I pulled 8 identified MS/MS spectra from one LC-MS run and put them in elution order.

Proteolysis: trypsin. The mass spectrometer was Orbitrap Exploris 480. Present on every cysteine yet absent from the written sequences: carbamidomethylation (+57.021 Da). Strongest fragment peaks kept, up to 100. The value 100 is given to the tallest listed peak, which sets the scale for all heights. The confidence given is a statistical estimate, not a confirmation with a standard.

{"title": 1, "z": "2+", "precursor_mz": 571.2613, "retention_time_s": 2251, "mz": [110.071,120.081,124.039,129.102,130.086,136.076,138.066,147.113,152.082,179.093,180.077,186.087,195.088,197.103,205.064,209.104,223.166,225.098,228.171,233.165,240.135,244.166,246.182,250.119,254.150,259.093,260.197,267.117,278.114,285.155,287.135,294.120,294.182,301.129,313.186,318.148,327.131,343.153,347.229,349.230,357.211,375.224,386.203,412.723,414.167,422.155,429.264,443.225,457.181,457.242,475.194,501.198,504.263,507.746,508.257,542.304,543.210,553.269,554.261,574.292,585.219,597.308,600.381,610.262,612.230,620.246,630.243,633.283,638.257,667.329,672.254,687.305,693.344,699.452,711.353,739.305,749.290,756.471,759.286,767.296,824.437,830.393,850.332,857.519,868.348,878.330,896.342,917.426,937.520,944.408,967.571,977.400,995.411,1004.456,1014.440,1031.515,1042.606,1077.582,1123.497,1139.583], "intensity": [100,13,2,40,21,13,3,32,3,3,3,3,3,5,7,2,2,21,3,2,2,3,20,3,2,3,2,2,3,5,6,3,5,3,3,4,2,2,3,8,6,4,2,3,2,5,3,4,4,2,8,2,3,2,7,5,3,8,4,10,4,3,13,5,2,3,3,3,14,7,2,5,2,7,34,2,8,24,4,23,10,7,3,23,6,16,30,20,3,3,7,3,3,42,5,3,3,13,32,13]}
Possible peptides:
* HSSYYEQ(+0.98)VK (high, 99%)
Calculated mass: 1140.5088 Da; Precursor mass error: -0.6 ppm; Bonds covered: 8 of 8
Ions assigned:
- 147.11: y1
- 246.18: y2
- 375.22: y3
- 504.26: y4
- 667.33: y5
- 830.39: y6
- 917.43: y7
- 1004.46: y8
- 225.10: b2
- 475.19: b4
- 638.26: b5
- 767.30: b6
- 896.34: b7
- 995.41: b8
- 129.10: y1-H2O
- 130.09: y1-NH3
- 228.17: y2-H2O
- 357.21: y3-H2O
- 294.12: b3-H2O
- 457.18: b4-H2O
- 620.25: b5-H2O
- 749.29: b6-H2O
- 878.33: b7-H2O
- 977.40: b8-H2O
- 197.10: a2
- 610.26: a5
- 739.31: a6
- 868.35: a7
- 259.09: int EQ(+0.98)
- 414.17: int SYY
- 422.16: int YEQ(+0.98)
- 501.20: int SSYY
- 543.21: int SYYE
- 585.22: int YYEQ(+0.98)
- 110.07: Imm-H
- 136.08: Imm-Y

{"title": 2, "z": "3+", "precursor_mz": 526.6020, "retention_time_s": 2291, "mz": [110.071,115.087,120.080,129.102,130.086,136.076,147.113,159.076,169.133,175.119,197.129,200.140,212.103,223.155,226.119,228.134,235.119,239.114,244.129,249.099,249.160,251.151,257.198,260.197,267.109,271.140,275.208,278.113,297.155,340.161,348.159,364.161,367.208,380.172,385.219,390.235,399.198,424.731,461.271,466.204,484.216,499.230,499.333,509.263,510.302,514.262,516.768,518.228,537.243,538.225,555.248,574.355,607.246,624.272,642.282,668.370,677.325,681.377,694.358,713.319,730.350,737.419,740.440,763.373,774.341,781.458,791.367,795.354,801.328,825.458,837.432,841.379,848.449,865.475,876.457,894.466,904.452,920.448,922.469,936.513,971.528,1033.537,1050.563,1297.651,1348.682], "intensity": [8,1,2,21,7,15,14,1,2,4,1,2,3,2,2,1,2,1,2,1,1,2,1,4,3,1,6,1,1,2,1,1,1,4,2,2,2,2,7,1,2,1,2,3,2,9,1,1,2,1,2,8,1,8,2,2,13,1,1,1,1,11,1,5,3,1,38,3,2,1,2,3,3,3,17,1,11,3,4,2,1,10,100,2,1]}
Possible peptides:
* PNQGSASAQYIADKK (high, 99%)
Calculated mass: 1576.7845 Da; Precursor mass error: -0.2 ppm; Bonds covered: 12 of 14
Ions assigned:
- 147.11: y1
- 275.21: y2
- 390.24: y3
- 461.27: y4
- 574.36: y5
- 737.42: y6
- 865.48: y7
- 936.51: y8
- 212.10: b2
- 340.16: b3
- 484.22: b5
- 555.25: b6
- 642.28: b7
- 713.32: b8
- 841.38: b9
- 129.10: y1-H2O
- 130.09: y1-NH3
- 257.20: y2-H2O
- 848.45: y7-NH3
- 424.73: y7-NH3²⁺
- 1348.68: y13-H2O
- 466.20: b5-H2O
- 537.24: b6-H2O
- 538.23: b6-NH3
- 624.27: b7-H2O
- 136.08: Imm-Y

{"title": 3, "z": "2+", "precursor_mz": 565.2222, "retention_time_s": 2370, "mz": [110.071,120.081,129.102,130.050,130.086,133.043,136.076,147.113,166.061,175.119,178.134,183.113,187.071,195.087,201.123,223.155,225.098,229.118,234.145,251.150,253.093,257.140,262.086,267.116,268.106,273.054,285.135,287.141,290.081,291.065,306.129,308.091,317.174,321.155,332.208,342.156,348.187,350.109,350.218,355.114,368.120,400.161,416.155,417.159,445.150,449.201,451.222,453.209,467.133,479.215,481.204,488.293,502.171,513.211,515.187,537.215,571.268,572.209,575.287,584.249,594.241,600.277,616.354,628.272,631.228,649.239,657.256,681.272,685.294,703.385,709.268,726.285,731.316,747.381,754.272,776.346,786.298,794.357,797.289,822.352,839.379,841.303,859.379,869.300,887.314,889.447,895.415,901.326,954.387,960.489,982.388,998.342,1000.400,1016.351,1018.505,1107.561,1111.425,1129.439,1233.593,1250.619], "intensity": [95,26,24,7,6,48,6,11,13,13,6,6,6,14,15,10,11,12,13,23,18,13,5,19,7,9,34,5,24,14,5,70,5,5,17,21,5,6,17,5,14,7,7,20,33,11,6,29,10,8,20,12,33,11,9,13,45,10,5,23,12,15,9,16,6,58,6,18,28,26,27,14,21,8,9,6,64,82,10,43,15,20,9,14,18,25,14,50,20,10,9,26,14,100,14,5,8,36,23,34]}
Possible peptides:
* IDDHFGHCE (high, 99%)
Calculated mass: 1128.4295 Da; Precursor mass error: +0.3 ppm; Bonds covered: 8 of 8
Ions assigned:
- 308.09: y2
- 445.15: y3
- 502.17: y4
- 649.24: y5
- 786.30: y6
- 901.33: y7
- 1016.35: y8
- 229.12: b2
- 481.20: b4
- 628.27: b5
- 685.29: b6
- 822.35: b7
- 982.39: b8
- 130.05: y1-H2O
- 290.08: y2-H2O
- 631.23: y5-H2O
- 998.34: y8-H2O
- 201.12: a2
- 453.21: a4
- 600.28: a5
- 794.36: a7
- 954.39: a8
- 1129.44: p
- 342.16: int HFG
- 368.12: int DDH
- 400.16: int DHF
- 479.22: int HFGH
- 515.19: int DDHF
- 110.07: Imm-H
- 120.08: Imm-F
- 133.04: Imm-C(cam)

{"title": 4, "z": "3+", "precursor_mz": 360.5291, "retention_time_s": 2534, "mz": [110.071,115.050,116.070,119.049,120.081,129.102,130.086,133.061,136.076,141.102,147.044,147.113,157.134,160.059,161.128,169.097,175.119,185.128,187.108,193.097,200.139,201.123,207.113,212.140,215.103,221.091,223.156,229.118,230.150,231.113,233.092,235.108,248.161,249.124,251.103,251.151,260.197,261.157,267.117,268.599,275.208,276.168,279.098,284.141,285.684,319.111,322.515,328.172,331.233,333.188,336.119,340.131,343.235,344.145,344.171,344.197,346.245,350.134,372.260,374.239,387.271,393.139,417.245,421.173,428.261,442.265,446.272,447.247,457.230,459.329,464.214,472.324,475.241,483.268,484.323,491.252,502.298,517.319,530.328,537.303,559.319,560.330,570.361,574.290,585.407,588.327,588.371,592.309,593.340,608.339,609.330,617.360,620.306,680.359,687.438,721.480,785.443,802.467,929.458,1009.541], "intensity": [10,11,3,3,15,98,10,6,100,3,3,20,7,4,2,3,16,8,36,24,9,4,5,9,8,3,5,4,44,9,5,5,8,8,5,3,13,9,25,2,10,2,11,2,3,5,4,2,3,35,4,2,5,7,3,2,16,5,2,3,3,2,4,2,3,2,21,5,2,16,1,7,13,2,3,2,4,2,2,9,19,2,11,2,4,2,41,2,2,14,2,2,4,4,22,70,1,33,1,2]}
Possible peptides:
* GGYDVEIAKK (high, 99%)
Calculated mass: 1078.5659 Da; Precursor mass error: -0.4 ppm; Bonds covered: 8 of 9
Ions assigned:
- 147.11: y1
- 275.21: y2
- 346.25: y3
- 459.33: y4
- 588.37: y5
- 687.44: y6
- 802.47: y7
- 483.27: y8²⁺
- 322.52: y8³⁺
- 115.05: b2
- 393.14: b4
- 129.10: y1-H2O
- 130.09: y1-NH3
- 570.36: y5-H2O
- 285.68: y5-H2O²⁺
- 785.44: y7-NH3
- 336.12: int GYD
- 344.15: int DVE
- 442.27: int EIAK
- 457.23: int DVEI
- 136.08: Imm-Y

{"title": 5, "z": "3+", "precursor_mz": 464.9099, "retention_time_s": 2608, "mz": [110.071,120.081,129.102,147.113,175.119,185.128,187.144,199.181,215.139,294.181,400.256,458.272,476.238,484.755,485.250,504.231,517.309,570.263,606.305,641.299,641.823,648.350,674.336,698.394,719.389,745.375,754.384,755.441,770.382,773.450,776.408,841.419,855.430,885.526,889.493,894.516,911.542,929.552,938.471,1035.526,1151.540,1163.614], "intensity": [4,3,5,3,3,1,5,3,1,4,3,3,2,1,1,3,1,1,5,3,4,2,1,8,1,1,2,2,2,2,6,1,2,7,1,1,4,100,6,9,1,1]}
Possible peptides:
* HTQHLGAMLTQR (fairly high, 90%)
Calculated mass: 1391.7092 Da; Precursor mass error: -1.0 ppm; Bonds covered: 6 of 11
Ions assigned:
- 175.12: y1
- 517.31: y4
- 648.35: y5
- 719.39: y6
- 776.41: y7
- 889.49: y8
- 504.23: b4
- 674.34: b6
- 745.38: b7
- 476.24: a4
- 110.07: Imm-H

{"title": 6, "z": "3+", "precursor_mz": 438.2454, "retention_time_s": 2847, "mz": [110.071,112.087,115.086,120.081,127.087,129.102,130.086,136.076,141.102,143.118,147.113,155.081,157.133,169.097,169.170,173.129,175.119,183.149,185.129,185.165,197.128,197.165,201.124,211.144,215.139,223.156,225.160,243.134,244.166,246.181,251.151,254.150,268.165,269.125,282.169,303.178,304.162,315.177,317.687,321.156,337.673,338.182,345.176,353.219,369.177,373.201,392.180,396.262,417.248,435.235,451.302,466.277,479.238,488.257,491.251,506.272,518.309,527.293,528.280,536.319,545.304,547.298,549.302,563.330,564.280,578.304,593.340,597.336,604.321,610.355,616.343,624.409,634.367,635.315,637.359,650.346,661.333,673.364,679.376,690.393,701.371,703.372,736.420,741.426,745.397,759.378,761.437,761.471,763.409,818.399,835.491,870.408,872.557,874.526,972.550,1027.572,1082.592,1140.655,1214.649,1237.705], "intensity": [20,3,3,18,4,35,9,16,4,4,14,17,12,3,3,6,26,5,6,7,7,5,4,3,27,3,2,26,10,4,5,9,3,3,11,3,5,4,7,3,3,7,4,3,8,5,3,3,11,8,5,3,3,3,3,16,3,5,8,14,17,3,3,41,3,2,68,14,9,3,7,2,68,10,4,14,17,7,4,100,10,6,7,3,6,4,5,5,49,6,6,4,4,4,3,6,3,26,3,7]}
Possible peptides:
* KLPGVDSAQIER (high, 99%)
Calculated mass: 1311.7147 Da; Precursor mass error: -0.2 ppm; Bonds covered: 8 of 11
Ions assigned:
- 175.12: y1
- 304.16: y2
- 417.25: y3
- 545.30: y4
- 616.34: y5
- 703.37: y6
- 818.40: y7
- 396.26: b4
- 610.36: b6
- 527.29: y4-H2O
- 528.28: y4-NH3
- 479.24: y9-NH3²⁺
- 225.16: b2-NH3
- 679.38: b7-H2O
- 112.09: Imm-R-NH3

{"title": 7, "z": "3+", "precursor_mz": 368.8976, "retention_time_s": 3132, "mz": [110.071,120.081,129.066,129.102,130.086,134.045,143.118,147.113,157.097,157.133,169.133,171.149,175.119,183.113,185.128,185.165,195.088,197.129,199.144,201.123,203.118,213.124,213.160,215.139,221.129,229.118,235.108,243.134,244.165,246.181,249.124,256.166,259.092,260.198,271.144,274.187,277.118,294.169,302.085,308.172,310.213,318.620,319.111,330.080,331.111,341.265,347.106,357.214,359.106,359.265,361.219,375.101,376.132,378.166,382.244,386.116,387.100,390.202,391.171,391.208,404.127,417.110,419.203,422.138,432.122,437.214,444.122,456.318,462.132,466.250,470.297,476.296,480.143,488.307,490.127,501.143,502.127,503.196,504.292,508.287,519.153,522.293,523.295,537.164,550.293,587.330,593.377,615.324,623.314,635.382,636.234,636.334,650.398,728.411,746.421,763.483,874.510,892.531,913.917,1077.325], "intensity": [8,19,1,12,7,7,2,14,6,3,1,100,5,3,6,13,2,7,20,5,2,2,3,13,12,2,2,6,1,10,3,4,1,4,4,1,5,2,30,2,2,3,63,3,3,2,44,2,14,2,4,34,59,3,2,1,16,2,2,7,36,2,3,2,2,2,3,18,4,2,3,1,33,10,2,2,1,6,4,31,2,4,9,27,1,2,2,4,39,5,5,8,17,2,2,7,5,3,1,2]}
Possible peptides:
* VLEIGHPVIK (fairly high, 90%)
Calculated mass: 1103.6703 Da; Precursor mass error: +0.6 ppm; Bonds covered: 8 of 9
Ions assigned:
- 147.11: y1
- 260.20: y2
- 359.27: y3
- 456.32: y4
- 593.38: y5
- 650.40: y6
- 763.48: y7
- 382.24: y7²⁺
- 892.53: y8
- 213.16: b2
- 746.42: b7
- 129.10: y1-H2O
- 130.09: y1-NH3
- 874.51: y8-H2O
- 728.41: b7-H2O
- 185.17: a2
- 110.07: Imm-H

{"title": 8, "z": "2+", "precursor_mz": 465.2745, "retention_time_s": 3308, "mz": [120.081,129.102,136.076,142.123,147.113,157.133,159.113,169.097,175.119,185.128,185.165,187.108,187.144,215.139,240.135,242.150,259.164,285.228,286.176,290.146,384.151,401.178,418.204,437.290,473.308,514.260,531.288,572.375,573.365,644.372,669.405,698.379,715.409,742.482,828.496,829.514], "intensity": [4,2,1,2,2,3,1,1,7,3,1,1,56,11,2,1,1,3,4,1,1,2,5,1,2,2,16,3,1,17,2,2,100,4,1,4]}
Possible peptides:
* TIALLQDR (high, 99%)
Calculated mass: 928.5342 Da; Precursor mass error: +0.3 ppm; Bonds covered: 7 of 7
Ions assigned:
- 175.12: y1
- 290.15: y2
- 418.20: y3
- 531.29: y4
- 644.37: y5
- 715.41: y6
- 828.50: y7
- 215.14: b2
- 286.18: b3
- 401.18: y3-NH3
- 514.26: y4-NH3
- 698.38: y6-NH3
- 187.14: a2
- 157.13: int IA-CO
- 185.13: int IA
- 242.15: int LQ